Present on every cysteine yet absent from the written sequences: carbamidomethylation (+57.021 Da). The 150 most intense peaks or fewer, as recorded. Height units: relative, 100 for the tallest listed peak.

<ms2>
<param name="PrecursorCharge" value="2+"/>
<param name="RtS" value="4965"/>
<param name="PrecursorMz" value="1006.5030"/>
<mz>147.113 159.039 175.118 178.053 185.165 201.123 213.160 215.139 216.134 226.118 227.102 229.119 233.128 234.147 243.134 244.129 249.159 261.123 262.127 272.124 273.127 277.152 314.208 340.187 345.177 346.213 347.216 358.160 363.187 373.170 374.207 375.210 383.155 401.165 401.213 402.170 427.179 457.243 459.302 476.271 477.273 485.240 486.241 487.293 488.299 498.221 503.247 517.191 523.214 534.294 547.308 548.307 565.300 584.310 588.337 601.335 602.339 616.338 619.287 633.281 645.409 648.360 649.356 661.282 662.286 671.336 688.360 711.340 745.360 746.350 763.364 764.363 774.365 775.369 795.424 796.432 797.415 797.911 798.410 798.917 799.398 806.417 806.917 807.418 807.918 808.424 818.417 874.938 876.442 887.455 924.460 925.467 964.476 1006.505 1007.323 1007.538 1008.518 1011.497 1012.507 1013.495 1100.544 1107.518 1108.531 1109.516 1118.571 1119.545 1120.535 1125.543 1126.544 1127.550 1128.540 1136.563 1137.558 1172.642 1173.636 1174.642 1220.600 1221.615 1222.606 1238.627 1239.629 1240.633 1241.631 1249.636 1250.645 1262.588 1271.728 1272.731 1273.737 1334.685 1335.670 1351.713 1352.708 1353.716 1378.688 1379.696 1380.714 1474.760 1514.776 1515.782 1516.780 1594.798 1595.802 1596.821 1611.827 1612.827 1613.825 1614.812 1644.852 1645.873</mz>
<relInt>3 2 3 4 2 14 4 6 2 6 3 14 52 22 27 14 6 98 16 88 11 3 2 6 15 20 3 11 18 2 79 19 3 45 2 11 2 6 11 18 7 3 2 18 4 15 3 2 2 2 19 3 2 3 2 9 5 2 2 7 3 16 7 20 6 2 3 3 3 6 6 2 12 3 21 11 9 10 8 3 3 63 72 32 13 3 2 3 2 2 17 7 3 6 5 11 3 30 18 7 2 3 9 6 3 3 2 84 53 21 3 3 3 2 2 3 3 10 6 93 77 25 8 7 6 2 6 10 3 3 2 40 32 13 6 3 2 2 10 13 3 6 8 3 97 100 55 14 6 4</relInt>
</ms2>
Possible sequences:
#1 (carb)-DLEPYIINSEFTALESK | 90%
Modifications: carbamylation on the N-terminus
Chemical formula: C90H138N20O32
Precursor error: +6.4 ppm
Bonds covered: 16 of 16
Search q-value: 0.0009
Precursor neutral mass: 2010.991 Da
Order taken from the database: none
Identified fragments:
- 147.113: y1
- 159.039: b1
- 215.139: int LE-CO
- 216.134: y2-H2O
- 227.102: int EP
- 233.128: int PY-CO
- 234.147: y2
- 243.134: int LE
- 244.129: a2
- 249.159: int YI-CO
- 261.123: int PY
- 262.127: int PY M+1
- 272.124: b2
- 273.127: b2 M+1
- 277.152: int YI
- 340.187: int LEP
- 345.177: y3-H2O
- 363.187: y3
- 373.170: a3
- 374.207: int PYI
- 375.210: int PYI M+1
- 383.155: b3-H2O
- 401.165: b3
- 402.170: b3 M+1
- 476.271: y4
- 477.273: y4 M+1
- 487.293: int PYII
- 488.299: int PYII M+1
- 498.221: b4
- 503.247: int LEPY
- 547.308: y5
- 548.307: y5 M+1
- 601.335: int PYIIN
- 602.339: int PYIIN M+1
- 648.360: y6
- 661.282: b5
- 662.286: b5 M+1
- 774.365: b6
- 775.369: b6 M+1
- 795.424: y7
- 796.432: y7 M+1
- 797.415: y14-H2O^2
- 797.911: y14-NH3^2
- 798.410: y14-NH3^2 M+1
- 798.917: y14-NH3^2 M+2
- 806.417: y14^2
- 806.917: y14^2 M+1
- 807.418: y14^2 M+2
- 807.918: y14^2 M+3
- 887.455: b7
- 924.460: y8
- 925.467: y8 M+1
- 1011.497: y9
- 1012.507: y9 M+1
- 1125.543: y10
- 1126.544: y10 M+1
- 1127.550: y10 M+2
- 1238.627: y11
- 1239.629: y11 M+1
- 1240.633: y11 M+2
- 1241.631: y11 M+3
- 1334.685: y12-NH3
- 1351.713: y12
- 1352.708: y12 M+1
- 1353.716: y12 M+2
- 1514.776: y13
- 1515.782: y13 M+1
- 1516.780: y13 M+2
- 1594.798: y14-NH3
- 1595.802: y14-NH3 M+1
- 1611.827: y14
- 1612.827: y14 M+1
- 1613.825: y14 M+2

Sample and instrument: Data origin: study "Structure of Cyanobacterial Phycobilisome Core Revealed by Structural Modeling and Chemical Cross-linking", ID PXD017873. The sample material stems from Synechocystis sp. PCC 6803 substr. GT-S. Recorded for this sample: treatment: BS3 chemical cross-linking. Protease used: trypsin. The measurements were made on Q Exactive HF.